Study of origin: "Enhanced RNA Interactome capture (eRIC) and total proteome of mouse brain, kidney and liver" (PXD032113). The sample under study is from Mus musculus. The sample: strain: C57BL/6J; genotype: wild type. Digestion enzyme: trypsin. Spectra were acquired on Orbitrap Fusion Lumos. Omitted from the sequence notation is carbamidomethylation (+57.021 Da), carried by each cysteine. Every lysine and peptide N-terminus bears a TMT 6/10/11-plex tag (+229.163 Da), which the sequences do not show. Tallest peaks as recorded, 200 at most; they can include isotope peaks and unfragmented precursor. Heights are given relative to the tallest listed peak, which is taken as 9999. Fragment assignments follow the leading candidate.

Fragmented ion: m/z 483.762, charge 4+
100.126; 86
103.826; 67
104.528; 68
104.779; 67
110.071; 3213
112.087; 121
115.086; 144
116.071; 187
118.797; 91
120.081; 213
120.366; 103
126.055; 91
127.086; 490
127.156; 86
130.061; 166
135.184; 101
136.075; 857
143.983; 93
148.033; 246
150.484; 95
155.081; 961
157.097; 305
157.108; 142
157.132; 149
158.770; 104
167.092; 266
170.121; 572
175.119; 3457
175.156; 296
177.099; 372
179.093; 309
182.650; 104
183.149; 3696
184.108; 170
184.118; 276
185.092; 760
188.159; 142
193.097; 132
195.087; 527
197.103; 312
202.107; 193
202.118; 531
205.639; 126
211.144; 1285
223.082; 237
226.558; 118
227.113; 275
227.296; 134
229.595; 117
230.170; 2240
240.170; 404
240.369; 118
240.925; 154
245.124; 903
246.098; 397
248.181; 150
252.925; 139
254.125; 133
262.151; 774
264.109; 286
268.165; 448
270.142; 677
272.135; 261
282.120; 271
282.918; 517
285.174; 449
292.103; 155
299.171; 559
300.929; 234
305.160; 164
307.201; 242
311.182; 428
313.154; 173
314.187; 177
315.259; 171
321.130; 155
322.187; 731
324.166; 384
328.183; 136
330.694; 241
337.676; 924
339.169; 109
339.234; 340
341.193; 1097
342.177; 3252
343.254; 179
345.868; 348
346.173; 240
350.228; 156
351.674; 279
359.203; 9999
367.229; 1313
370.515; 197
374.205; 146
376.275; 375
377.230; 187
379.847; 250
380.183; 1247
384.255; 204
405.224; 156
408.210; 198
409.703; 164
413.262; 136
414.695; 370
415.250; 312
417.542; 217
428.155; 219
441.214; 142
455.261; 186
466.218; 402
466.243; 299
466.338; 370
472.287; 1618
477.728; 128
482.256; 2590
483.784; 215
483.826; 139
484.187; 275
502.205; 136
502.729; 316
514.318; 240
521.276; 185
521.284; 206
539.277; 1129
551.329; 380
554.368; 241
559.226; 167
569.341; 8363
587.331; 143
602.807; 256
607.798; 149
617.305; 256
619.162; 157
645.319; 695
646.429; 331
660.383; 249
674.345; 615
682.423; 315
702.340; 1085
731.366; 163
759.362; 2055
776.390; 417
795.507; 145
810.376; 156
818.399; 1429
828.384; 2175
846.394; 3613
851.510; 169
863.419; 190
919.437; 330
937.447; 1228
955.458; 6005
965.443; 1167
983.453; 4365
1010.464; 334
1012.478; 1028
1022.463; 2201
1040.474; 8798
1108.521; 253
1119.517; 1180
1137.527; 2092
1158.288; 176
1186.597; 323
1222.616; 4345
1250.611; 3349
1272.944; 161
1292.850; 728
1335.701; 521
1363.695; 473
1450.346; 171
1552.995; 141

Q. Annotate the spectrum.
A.
y1 +R: 175.12
y2 +S: 262.15
y3 +P: 359.20
y4 +L: 472.29
y5 +P: 569.34
y5++: 285.17
y6 +L: 682.42
y7 +L: 795.51
b1 +H: 367.23
b1++: 184.12
b3 +DG: 539.28
b3++: 270.14
b4 +Y: 702.34
b4++: 351.67
b5 +G: 759.36
b5++: 380.18
b6 +S: 846.39
b7 +H: 983.45
b8 +G: 1040.47
b9 +P: 1137.53
b9+++: 379.85
b10 +L: 1250.61
b10+++: 417.54
b11 +L: 1363.70
y1-H2O: 157.11
y2-NH3: 245.12
y3-H2O: 341.19
y3-NH3: 342.18
y4-NH3: 455.26
y5-H2O: 551.33
b6-H2O: 828.38
b6-H2O++: 414.70
b7-H2O: 965.44
b8-H2O: 1022.46
b9-H2O: 1119.52
a1: 339.23
a4: 674.35
a5: 731.37
a6: 818.40
a7: 955.46
a8: 1012.48
a10: 1222.62
a11: 1335.70
int. GP-CO: 127.09
int. GP: 155.08
int. PS-CO: 157.10
int. HG-CO: 167.09
int. PL-CO: 183.15
int. PS: 185.09
int. HG: 195.09
int. PL: 211.14
int. GSH-H2O: 264.11
int. GPL: 268.17
int. GSH: 282.12
int. HGPL: 405.22
immonium H: 110.07
immonium R-NH3: 112.09
immonium Y: 136.08
cleaved tag: 230.17

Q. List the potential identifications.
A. HDGYGSHGPLLPLPSR, probability 99%

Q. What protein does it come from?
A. Heterogeneous nuclear ribonucleoprotein L-like (Hnrnpll, Q921F4), residues 337 to 352.

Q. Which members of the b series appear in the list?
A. b1, b3, b4, b5, b6, b7, b8, b9, b10 and b11.